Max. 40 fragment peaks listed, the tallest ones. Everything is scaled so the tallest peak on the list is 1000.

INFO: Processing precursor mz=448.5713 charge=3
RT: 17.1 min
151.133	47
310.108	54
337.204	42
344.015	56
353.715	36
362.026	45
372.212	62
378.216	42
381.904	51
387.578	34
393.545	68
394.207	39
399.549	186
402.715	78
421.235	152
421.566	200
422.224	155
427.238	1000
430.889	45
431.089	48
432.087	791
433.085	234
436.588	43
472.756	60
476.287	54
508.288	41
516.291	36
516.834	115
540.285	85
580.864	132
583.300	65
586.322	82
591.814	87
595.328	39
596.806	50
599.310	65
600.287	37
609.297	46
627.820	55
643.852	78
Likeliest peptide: RRYGRDKVM(+15.99)F
ID confidence: 60%
Precursor neutral mass: 1342.692 Da
Interpreted peaks: 394.207 is b6-NH3^2, 402.715 is b6^2, 427.238 is prec-CH4SO^3, 476.287 is y4-CH4SO, 516.291 is b8^2, 540.285 is y4

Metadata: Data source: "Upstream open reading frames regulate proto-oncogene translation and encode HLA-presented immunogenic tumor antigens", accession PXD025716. Organism(s): Homo sapiens. Protease: none. MS/MS fragmentation: CID.